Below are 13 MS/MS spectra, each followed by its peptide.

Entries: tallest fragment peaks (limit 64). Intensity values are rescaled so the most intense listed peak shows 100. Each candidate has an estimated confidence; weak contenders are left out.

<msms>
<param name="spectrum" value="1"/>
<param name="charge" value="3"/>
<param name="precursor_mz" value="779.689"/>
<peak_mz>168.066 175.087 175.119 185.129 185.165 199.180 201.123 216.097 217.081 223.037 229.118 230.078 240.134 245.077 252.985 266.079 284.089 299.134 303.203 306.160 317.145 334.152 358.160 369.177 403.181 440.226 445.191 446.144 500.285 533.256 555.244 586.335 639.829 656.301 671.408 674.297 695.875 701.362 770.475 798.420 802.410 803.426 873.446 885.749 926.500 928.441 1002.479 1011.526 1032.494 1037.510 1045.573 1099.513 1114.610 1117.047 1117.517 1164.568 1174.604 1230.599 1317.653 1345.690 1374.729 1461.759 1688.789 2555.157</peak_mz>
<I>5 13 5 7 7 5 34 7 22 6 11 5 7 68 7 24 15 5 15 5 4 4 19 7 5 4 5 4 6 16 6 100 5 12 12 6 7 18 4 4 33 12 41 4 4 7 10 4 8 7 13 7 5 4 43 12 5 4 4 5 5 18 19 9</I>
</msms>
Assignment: DEISQTMQSSLDEATDPWGVK
Est. probability: 0.99
PTMs: none
Chemical formula: C98H153N25O39S
Bond coverage: 11 of 20
Organism: Nematostella vectensis
Neutral mass: 2336.045 Da
Order taken from the database: D1-E2, Q5-T6, M7-S10, D12-E13, P17-W18, G19-K21
Assigned peaks:
* 586.34 = y5
* 245.08 = b2
* 1117.52 = y10
* 873.45 = y8
* 201.12 = IS internal
* 802.41 = y7
* 217.08 = a2
* 358.16 = b3
* 701.36 = y6
* 303.20 = y3
* 229.12 = LD internal
* 216.10 = SQ internal
* 1099.51 = y10-H2O
* 674.30 = b6
* 555.24 = b5-H2O
* 445.19 = b4
* 403.18 = SSLD internal
* 299.13 = SQT-H2O internal
* 317.15 = SQT internal
* 440.23 = PWGV internal
* 1230.60 = y11

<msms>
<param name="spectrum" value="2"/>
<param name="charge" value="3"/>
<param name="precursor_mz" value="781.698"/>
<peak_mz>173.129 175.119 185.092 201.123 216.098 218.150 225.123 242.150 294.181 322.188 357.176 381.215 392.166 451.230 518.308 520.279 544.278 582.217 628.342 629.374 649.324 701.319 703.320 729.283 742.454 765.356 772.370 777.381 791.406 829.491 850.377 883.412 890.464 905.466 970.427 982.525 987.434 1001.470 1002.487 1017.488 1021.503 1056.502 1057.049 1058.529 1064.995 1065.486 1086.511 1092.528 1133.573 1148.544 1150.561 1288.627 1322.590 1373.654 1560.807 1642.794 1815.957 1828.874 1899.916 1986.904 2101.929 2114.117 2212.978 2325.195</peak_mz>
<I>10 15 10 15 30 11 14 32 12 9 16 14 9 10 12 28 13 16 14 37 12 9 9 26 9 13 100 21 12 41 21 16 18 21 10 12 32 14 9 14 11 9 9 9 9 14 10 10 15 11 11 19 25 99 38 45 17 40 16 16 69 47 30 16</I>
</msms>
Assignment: IQDVDDHFPQFTQPMYYAK
Est. probability: 0.99
PTMs: none
Chemical formula: C108H151N25O32S
Bond coverage: 9 of 18
Neutral mass: 2342.072 Da
Order taken from the database: I1-Q2, V4-F8, P9-Q10, T12-Q13, P14-M15, A18-K19
Assigned peaks:
* 772.37 = y6
* 1373.65 = y11
* 2101.93 = y17
* 242.15 = b2
* 2212.98 = y18-NH3
* 1986.90 = y16
* 357.18 = b3
* 201.12 = y2-NH3
* 1001.47 = y8
* 225.12 = b2-NH3
* 381.22 = y3
* 544.28 = y4
* 218.15 = y2
* 1148.54 = y9
* 970.43 = b8
* 392.17 = PMY internal
* 701.32 = y17³⁺

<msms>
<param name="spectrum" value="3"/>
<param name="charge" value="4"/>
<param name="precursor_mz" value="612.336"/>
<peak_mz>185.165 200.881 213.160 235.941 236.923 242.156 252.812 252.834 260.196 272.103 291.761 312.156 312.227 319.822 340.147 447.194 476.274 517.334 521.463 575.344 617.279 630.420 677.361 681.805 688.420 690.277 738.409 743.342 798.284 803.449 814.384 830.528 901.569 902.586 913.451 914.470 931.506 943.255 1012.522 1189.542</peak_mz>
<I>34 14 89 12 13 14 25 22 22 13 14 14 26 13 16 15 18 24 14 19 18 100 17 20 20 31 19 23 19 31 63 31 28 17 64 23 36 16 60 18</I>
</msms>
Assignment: ATFAELREEADQLAASLLSLGIK
Est. probability: 0.90
PTMs: none
Chemical formula: C108H180N28O36
Bond coverage: 6 of 22
Organism: Nematostella vectensis
Neutral mass: 2445.315 Da
Order taken from the database: A1-D11, Q12-A14, S16-L17, S19-G21, I22-K23
Assigned peaks:
* 630.42 = y6
* 830.53 = y8
* 901.57 = y9
* 517.33 = y5
* 260.20 = y2
* 617.28 = b11²⁺

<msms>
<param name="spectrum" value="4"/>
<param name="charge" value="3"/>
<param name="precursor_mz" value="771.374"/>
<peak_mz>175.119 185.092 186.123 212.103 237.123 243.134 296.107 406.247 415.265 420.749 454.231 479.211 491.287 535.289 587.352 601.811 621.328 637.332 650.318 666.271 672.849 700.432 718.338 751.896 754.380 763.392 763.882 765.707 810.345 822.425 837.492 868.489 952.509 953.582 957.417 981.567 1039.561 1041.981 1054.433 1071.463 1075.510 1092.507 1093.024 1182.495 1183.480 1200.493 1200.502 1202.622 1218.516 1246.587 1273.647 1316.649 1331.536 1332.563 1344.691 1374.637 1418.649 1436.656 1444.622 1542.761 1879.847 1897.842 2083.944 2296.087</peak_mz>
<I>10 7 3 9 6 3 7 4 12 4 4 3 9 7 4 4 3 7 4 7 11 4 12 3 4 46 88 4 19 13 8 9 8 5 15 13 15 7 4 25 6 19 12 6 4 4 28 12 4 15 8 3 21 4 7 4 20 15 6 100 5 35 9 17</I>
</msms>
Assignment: KTGKPNIELMENFC[Carbamidomethyl]DEMKK
Est. probability: 0.99
PTMs: carbamidomethylation on C14
Chemical formula: C98H162N26O32S3
Bond coverage: 12 of 18
Organism: Nematostella vectensis
Neutral mass: 2311.100 Da
Order taken from the database: G3-K4, P5-E8, M17-K19
Assigned peaks:
* 1897.84 = y15
* 1200.50 = y9
* 1071.46 = y8
* 1331.54 = y10
* 1092.51 = y18²⁺
* 810.35 = y6
* 957.42 = y7
* 981.57 = b9
* 415.27 = b4
* 868.49 = b8
* 491.29 = b9²⁺
* 535.29 = y4
* 1041.98 = y17²⁺
* 666.27 = y10²⁺
* 1444.62 = y11
* 1182.50 = y9-H2O
* 1879.85 = y15-H2O
* 1183.48 = y9-NH3
* 406.25 = y3
* 454.23 = PNIE internal
* 1054.43 = y8-NH3
* 650.32 = y5
* 621.33 = b11²⁺
* 479.21 = y7²⁺

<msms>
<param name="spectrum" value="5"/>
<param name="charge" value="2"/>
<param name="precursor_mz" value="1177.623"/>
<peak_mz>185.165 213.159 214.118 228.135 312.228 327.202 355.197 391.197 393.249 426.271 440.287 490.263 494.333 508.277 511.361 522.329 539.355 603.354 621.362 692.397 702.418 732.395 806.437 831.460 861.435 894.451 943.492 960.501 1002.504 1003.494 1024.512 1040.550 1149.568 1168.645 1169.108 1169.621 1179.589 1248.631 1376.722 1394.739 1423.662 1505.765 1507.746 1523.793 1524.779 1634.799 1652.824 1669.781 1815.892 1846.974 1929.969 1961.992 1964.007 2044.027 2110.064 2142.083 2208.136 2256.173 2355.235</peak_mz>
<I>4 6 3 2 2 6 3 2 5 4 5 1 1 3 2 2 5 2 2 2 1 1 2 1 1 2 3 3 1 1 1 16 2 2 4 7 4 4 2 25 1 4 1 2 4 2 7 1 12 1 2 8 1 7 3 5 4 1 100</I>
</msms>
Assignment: VLVNLYEEPEKPHNALDFVK
Est. probability: 0.99
PTMs: none
Chemical formula: C109H168N26O32
Bond coverage: 16 of 19
Organism: Nematostella vectensis
Neutral mass: 2353.231 Da
Order taken from the database: V1-L2, P9-E10, F18-V19
Assigned peaks:
* 1394.74 = y12
* 1040.55 = y9
* 1815.89 = y15
* 1961.99 = b17
* 1652.82 = y14
* 213.16 = b2
* 327.20 = LVN internal
* 440.29 = LVNL internal
* 393.25 = y3
* 2142.08 = y18
* 539.36 = b5
* 426.27 = b4
* 2208.14 = b19
* 1169.11 = prec-NH3²⁺
* 1505.77 = y13-H2O
* 185.17 = a2
* 960.50 = b8
* 943.49 = y8
* 508.28 = y4
* 355.20 = PEK internal
* 214.12 = VN internal
* 511.36 = a5
* 312.23 = b3
* 806.44 = y7
* 391.20 = NLY internal
* 1523.79 = y13
* 692.40 = y6
* 228.14 = NL internal
* 1168.65 = y10
* 603.35 = y5-H2O
* 1376.72 = y12-H2O
* 621.36 = y5
* 522.33 = b5-NH3
* 702.42 = b6
* 831.46 = b7
* 1846.97 = b16
* 490.26 = y4-H2O

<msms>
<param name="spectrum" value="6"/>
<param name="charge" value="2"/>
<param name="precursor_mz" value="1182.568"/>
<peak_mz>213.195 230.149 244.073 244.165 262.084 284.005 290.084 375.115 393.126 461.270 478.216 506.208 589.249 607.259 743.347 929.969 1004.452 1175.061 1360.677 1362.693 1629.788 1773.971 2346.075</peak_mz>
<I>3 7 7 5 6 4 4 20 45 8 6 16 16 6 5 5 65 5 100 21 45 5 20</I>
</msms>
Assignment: C[Carbamidomethyl]TMLTKPGDPGETIC[Carbamidomethyl]EIAKDK
Est. probability: 0.90
PTMs: carbamidomethylation on C1 and carbamidomethylation on C15
Chemical formula: C98H166N26O35S3
Bond coverage: 7 of 20
Organism: Nematostella vectensis
Neutral mass: 2363.121 Da
Order taken from the database: C1-T2, P7-D9, P10-I17, A18-K21
Assigned peaks:
* 1360.68 = y12
* 1004.45 = b9
* 1629.79 = y15
* 393.13 = b3
* 375.12 = b3-H2O
* 506.21 = b4
* 589.25 = b5-H2O
* 461.27 = y4
* 230.15 = TK internal
* 244.07 = b2-H2O
* 607.26 = b5
* 478.22 = a4
* 262.08 = b2
* 929.97 = y17²⁺

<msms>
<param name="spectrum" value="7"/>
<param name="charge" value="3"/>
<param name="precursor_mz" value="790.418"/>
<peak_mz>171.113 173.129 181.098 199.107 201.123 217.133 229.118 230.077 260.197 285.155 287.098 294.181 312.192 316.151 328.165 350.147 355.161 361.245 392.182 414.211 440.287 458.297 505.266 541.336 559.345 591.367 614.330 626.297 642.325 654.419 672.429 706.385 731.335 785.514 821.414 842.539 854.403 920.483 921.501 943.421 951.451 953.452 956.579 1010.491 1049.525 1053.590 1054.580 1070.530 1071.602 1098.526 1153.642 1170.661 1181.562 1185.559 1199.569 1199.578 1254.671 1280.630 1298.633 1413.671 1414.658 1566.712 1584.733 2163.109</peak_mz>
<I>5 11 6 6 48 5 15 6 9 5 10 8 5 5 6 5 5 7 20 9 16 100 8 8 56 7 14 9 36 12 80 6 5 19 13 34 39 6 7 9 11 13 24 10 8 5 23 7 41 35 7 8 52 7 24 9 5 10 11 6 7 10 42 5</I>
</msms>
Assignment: DIYLHPDPFTVDNGLLTPTLK
Est. probability: 0.99
PTMs: none
Chemical formula: C110H169N25O33
Bond coverage: 17 of 20
Organism: Nematostella vectensis
Neutral mass: 2368.232 Da
Order taken from the database: D1-I2, P6-D7, L20-K21
Assigned peaks:
* 458.30 = y4
* 672.43 = y6
* 559.35 = y5
* 1181.56 = b10-H2O
* 201.12 = a2
* 1584.73 = b14
* 1071.60 = y10
* 854.40 = b7
* 642.33 = b5
* 1098.53 = b9
* 842.54 = y8
* 956.58 = y9
* 1199.57 = b10
* 1054.58 = y10-NH3
* 392.18 = b3
* 785.51 = y7
* 440.29 = y4-H2O
* 229.12 = b2
* 614.33 = a5
* 654.42 = y6-H2O
* 951.45 = b8
* 1298.63 = b11
* 287.10 = DNG internal
* 1280.63 = b11-H2O
* 1566.71 = b14-H2O
* 260.20 = y2
* 414.21 = YLH internal
* 294.18 = LTP-H2O internal
* 505.27 = b4
* 541.34 = y5-H2O
* 361.25 = y3
* 1070.53 = a9
* 1153.64 = y11-NH3
* 230.08 = DN internal
* 1413.67 = b12
* 181.10 = TP-H2O internal
* 199.11 = TP internal
* 316.15 = TVD internal
* 285.16 = NGL internal
* 1053.59 = y10-H2O
* 312.19 = LTP internal
* 350.15 = HPD internal
* 171.11 = GL internal

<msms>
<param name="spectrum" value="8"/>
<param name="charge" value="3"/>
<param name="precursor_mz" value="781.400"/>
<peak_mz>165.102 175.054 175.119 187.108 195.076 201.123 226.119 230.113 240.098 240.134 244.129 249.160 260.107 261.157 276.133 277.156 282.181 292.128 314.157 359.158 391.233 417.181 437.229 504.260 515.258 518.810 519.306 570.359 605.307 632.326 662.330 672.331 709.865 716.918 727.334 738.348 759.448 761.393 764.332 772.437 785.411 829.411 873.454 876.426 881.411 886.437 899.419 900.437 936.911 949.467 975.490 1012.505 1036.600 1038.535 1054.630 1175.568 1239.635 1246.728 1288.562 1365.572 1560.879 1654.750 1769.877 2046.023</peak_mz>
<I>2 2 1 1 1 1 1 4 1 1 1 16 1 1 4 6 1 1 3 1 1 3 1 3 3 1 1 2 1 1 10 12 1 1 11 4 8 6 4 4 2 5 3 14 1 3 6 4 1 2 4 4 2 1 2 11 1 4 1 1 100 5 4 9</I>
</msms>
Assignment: EKLQQAMPLAEQVDVGTPTMR
Est. probability: 0.90
PTMs: none
Chemical formula: C99H168N28O33S2
Bond coverage: 9 of 20
Organism: Nematostella vectensis
Neutral mass: 2341.178 Da
Order taken from the database: E1-M7, P8-E11, P18-M20
Assigned peaks:
* 876.43 = y8
* 662.33 = y6
* 761.39 = y7
* 829.41 = b7
* 975.49 = y9
* 504.26 = y4
* 240.13 = b2-H2O
* 605.31 = y5
* 1239.64 = b11
* 175.12 = y1

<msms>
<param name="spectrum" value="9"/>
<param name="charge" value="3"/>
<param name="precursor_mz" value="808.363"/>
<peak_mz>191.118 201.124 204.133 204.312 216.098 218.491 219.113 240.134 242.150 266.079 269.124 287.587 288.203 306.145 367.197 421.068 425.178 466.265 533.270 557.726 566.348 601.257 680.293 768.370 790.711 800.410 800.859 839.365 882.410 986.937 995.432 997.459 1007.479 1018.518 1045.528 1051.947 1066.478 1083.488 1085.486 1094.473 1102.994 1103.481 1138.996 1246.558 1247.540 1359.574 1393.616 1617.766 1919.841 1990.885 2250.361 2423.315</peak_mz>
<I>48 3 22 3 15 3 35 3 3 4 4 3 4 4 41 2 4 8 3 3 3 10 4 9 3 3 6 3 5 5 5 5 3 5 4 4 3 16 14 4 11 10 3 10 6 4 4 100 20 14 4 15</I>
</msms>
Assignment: FASQATGEHTFYSNNGNMVYGK
Est. probability: 0.99
PTMs: none
Chemical formula: C106H151N29O35S
Bond coverage: 12 of 21
Organism: Nematostella vectensis
Neutral mass: 2422.067 Da
Order taken from the database: F1-A2, A5-T10, S13-N14, G16-M18
Assigned peaks:
* 191.12 = a2
* 367.20 = y3
* 219.11 = b2
* 204.13 = y2
* 1083.49 = y10
* 216.10 = SQ internal
* 1102.99 = y20²⁺
* 1246.56 = y11
* 768.37 = y7
* 466.27 = y4
* 986.94 = y18-NH3²⁺
* 995.43 = y18²⁺
* 882.41 = y8
* 1094.47 = y20-NH3²⁺
* 425.18 = TGEH internal
* 1393.62 = y12
* 306.15 = b3
* 1066.48 = y10-NH3
* 1139.00 = b21²⁺

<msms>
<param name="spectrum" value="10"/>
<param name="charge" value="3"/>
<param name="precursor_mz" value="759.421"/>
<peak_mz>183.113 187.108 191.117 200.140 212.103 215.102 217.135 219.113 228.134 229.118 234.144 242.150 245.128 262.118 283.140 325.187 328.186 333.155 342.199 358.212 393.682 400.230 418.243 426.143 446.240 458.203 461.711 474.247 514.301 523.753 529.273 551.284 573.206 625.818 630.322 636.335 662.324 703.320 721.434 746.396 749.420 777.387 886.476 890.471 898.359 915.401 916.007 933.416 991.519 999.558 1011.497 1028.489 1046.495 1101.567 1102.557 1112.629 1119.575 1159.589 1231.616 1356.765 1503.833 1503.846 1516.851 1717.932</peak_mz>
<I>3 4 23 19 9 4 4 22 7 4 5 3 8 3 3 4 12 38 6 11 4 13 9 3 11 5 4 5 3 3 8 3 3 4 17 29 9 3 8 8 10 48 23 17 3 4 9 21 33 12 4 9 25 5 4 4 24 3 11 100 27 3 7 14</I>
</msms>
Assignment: AFNILDVFPFLIHLPFSASK
Est. probability: 0.99
PTMs: none
Chemical formula: C113H166N24O26
Bond coverage: 12 of 19
Organism: Nematostella vectensis
Neutral mass: 2275.241 Da
Order taken from the database: A1-F2, D6-V7, P9-F10, P15-A18, S19-K20
Assigned peaks:
* 1356.77 = y12
* 333.16 = b3
* 636.34 = y6
* 1503.83 = y13
* 886.48 = y8
* 191.12 = a2
* 219.11 = b2
* 200.14 = NI-CO internal
* 1717.93 = y15
* 328.19 = LDV internal
* 999.56 = y9
* 358.21 = PFL internal
* 446.24 = b4
* 749.42 = y7
* 418.24 = a4
* 916.01 = y16²⁺
* 721.43 = PFLIHL internal
* 245.13 = FP internal
* 228.13 = NI internal
* 342.20 = ILD internal
* 234.14 = y2
* 215.10 = DV internal
* 217.14 = FP-CO internal
* 229.12 = LD internal
* 187.11 = DV-CO internal
* 1112.63 = y10
* 262.12 = FN internal

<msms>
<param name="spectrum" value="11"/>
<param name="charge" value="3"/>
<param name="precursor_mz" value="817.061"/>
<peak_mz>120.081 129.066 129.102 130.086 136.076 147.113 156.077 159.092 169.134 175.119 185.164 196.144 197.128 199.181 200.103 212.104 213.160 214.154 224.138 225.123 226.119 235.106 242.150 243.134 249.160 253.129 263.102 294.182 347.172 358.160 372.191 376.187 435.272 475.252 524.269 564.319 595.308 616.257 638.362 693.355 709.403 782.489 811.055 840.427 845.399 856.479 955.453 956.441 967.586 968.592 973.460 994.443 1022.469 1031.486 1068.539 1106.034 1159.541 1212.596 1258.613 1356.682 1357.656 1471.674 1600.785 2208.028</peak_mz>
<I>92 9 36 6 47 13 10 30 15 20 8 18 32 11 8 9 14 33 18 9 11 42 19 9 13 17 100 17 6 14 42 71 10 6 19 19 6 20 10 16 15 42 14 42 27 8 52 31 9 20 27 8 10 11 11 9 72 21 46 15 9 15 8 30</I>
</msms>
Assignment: QLFAQFDKDGSGSLDFEEFLR
Est. probability: 0.99
PTMs: none
Chemical formula: C111H161N27O36
Bond coverage: 10 of 20
Organism: Nematostella vectensis
Neutral mass: 2448.161 Da
Order taken from the database: Q1-L2, F3-K8, D9-S11, G12-S13, F19-L20
Assigned peaks:
* 120.08 = Imm-F
* 376.19 = LDF internal
* 955.45 = y7
* 840.43 = y6
* 372.19 = b3-NH3
* 214.15 = a2
* 2208.03 = y19
* 1212.60 = y10
* 175.12 = y1
* 242.15 = b2
* 564.32 = y4
* 224.14 = b2-H2O
* 693.36 = y5
* 1471.67 = y13
* 811.06 = prec-H2O³⁺
* 1068.54 = y8
* 1022.47 = y18-NH3²⁺
* 435.27 = y3
* 225.12 = b2-NH3
* 347.17 = FAQ internal

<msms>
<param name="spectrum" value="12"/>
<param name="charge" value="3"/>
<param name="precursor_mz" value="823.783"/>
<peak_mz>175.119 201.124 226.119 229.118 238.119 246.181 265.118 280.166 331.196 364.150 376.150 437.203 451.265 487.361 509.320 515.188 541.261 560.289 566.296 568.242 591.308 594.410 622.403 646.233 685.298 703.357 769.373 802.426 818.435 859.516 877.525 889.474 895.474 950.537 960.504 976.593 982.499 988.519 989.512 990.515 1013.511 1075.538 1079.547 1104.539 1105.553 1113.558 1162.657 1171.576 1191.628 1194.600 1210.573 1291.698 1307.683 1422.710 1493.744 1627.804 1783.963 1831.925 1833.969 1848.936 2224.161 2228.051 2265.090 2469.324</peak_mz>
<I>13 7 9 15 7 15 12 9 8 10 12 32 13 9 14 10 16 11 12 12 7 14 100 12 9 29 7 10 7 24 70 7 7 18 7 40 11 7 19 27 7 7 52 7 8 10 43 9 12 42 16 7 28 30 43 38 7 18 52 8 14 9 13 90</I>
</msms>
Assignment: GRVPVIPSAVADLDESNFDKIVK
Est. probability: 0.90
PTMs: none
Chemical formula: C110H181N29O35
Bond coverage: 10 of 22
Organism: Nematostella vectensis
Neutral mass: 2468.327 Da
Order taken from the database: G1-V5, P7-A9, D14-E15, S16-D19, K20-I21, V22-K23
Assigned peaks:
* 622.40 = b6
* 2469.32 = prec
* 877.53 = b9
* 1493.74 = y13
* 1162.66 = b12
* 1194.60 = y10
* 976.59 = b10
* 1422.71 = y12
* 1307.68 = y11
* 859.52 = b9-H2O
* 950.54 = y8
* 541.26 = PSAVAD internal
* 229.12 = DL internal
* 246.18 = y2
* 594.41 = a6
* 509.32 = b5
* 2224.16 = b21
* 487.36 = y4
* 201.12 = DL-CO internal

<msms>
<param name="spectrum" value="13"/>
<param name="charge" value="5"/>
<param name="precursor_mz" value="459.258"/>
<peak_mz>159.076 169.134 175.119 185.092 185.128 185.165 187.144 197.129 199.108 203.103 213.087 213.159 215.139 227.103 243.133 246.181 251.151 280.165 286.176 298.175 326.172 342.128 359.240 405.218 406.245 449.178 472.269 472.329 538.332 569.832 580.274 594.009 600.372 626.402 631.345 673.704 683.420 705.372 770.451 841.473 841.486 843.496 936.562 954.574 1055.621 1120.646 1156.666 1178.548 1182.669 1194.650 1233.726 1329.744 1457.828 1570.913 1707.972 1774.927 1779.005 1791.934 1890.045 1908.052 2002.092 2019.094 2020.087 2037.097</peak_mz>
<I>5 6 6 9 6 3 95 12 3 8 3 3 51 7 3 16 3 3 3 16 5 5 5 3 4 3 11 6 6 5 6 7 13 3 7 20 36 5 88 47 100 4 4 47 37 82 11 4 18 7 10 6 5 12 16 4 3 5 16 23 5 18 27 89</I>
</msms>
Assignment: AAIEEAHLKFPEDLKKPEVK
Est. probability: 0.99
PTMs: none
Chemical formula: C105H170N26O31
Bond coverage: 10 of 19
Neutral mass: 2291.254 Da
Order taken from the database: A1-I3, P11-K15, K16-E18, V19-K20
Assigned peaks:
* 2037.10 = y17
* 2020.09 = y17-H2O iso1
* 1908.05 = y16
* 2019.09 = y17-H2O
* 1182.67 = y10
* 1890.05 = y16-H2O
* 1707.97 = y14
* 246.18 = y2
* 600.37 = y5
* 1570.91 = y13
* 1329.74 = y11
* 1457.83 = y12
* 326.17 = PEV internal
* 342.13 = PED internal
* 1779.01 = y15

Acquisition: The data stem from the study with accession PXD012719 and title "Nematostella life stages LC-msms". The sample analysed here came from Nematostella vectensis. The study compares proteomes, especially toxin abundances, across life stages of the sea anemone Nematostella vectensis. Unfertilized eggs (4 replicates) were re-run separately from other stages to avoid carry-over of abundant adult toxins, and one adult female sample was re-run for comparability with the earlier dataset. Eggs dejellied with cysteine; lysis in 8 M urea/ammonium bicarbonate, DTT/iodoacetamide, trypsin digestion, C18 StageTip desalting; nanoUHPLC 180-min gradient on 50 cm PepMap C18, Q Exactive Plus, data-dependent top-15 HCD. Peptides were generated by digestion with trypsin. Note that fragments of known charge are reported as if singly charged.